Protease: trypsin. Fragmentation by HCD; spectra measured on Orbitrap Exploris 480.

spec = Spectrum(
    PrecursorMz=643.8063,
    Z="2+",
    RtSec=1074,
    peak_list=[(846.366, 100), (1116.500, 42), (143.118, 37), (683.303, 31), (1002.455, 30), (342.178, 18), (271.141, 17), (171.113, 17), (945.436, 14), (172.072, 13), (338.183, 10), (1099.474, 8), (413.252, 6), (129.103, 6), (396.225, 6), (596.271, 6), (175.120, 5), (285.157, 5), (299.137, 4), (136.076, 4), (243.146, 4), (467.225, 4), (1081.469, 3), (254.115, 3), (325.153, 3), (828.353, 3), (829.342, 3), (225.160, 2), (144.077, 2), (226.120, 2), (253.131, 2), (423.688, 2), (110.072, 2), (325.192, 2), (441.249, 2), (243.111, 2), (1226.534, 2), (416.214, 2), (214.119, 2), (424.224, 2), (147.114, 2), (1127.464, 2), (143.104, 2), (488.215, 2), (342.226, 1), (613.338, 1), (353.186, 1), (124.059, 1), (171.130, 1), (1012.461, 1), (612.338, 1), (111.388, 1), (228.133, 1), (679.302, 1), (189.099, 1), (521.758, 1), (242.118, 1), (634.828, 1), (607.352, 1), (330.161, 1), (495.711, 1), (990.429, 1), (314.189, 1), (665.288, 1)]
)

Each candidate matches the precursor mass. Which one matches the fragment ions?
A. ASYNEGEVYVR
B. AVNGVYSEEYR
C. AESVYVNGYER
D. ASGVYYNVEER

Select B (AVNGVYSEEYR).

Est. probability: 99%
Fragment matches: imm Y at 136.076 | a2 at 143.118 | int. NG-28 at 144.077 | b2 at 171.113 | int. NG at 172.072 | y1 at 175.120 | int. VN at 214.119 | int. VNG at 271.141 | b3 at 285.157 | b4-17 at 325.153 | y2 at 338.183 | b4 at 342.178 | a5 at 413.252 | y6^2 at 423.688 | b5-17 at 424.224 | b5 at 441.249 | y3 at 467.225 | y4 at 596.271 | y5-18 at 665.288 | y5 at 683.303 | y6-18 at 828.353 | y6-17 at 829.342 | y6 at 846.366 | y7 at 945.436 | y8 at 1002.455 | y9-17 at 1099.474 | y9 at 1116.500